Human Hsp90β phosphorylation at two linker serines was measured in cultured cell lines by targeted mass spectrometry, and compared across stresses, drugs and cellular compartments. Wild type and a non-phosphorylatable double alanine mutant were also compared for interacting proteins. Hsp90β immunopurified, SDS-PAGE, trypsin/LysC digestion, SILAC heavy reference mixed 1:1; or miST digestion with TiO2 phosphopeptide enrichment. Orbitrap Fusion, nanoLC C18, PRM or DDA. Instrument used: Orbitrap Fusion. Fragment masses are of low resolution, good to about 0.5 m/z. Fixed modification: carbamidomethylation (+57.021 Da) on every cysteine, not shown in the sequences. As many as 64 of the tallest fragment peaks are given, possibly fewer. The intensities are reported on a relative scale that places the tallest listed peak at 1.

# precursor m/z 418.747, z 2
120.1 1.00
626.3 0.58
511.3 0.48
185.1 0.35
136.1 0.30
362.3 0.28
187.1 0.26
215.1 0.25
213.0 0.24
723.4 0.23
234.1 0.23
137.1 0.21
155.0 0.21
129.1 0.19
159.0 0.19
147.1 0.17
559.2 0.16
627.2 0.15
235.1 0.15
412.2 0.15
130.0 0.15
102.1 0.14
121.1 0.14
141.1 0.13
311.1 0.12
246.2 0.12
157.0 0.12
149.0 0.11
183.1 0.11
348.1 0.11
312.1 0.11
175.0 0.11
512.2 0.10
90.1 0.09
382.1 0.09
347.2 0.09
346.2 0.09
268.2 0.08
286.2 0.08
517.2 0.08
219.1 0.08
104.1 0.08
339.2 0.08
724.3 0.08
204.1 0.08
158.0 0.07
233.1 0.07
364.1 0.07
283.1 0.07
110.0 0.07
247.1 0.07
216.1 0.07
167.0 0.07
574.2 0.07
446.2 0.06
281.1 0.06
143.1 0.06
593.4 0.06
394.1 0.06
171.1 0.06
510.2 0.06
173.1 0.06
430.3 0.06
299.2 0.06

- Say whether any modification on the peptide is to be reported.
  Yep: a heavy SILAC label on R7.

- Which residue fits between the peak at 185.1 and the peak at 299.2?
  The distance between the peaks is 114.1, which fits the residue mass of asparagine (N), 114.0.

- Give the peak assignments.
  y(1) = 185.1; y(2) = 299.2; y(3) = 412.2; y(4) = 511.3; y(5) = 626.3; y(6) = 723.4; y(6)++ = 362.3; y(2)-H2O = 281.1; y(3)-H2O = 394.1; a(2) = 183.1; y(4) 13C = 512.2; y(5) 13C = 627.2; y(6) 13C = 724.3

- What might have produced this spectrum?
  LPDVLNR(+10)
Probability: 0.99
Could also be: none close

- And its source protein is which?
  Bifunctional UDP-N-acetylglucosamine 2-epimerase/N-acetylmannosamine kinase (GNE, Q9Y223), residues 95 to 101.

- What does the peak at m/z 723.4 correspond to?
  What appears at m/z 723.4 is y(6), namely the last 6 residues (PDVLNR), charge 1+.